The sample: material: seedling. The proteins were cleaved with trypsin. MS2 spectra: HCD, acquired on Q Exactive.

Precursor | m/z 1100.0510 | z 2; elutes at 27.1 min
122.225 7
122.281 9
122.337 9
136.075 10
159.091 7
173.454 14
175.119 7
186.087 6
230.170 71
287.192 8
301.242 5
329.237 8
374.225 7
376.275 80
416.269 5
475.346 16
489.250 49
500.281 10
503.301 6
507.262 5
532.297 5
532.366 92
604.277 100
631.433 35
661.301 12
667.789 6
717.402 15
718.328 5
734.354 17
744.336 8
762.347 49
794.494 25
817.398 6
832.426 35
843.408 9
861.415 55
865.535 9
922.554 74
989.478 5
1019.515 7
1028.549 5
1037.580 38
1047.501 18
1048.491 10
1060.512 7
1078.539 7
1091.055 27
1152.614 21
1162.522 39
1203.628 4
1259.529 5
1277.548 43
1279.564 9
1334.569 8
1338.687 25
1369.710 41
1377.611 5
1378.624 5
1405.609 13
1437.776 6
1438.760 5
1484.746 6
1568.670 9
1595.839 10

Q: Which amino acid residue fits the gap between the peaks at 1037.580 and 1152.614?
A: The spacing of 115.034 matches aspartate (D), whose residue mass is 115.027.

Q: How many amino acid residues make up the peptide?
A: Residue count: 17.

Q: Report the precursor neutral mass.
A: It comes to 2198.087 Da, via (m/z − 1.00728) × 2.

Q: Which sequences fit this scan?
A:
* [TMT6plex]-GSDDGTVWDDGAYVGVK[TMT6plex] - 0.99

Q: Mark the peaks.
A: 376.275 -> y1; 475.346 -> y2; 532.366 -> y3; 631.433 -> y4; 794.494 -> y5; 865.535 -> y6; 922.554 -> y7; 1037.580 -> y8; 1152.614 -> y9; 1338.687 -> y10; 1595.839 -> y13; 287.192 -> b1; 374.225 -> b2; 489.250 -> b3; 604.277 -> b4; 661.301 -> b5; 762.347 -> b6; 861.415 -> b7; 1047.501 -> b8; 1162.522 -> b9; 1277.548 -> b10; 1334.569 -> b11; 1405.609 -> b12; 1568.670 -> b13; 744.336 -> b6-H2O; 843.408 -> b7-H2O; 1259.529 -> b10-H2O; 734.354 -> a6; 1377.611 -> a12; 1091.055 -> p-H2O^2; 136.075 -> imm. Y; 159.091 -> imm. W; 230.170 -> cleaved tag; 1378.624 -> a12 13C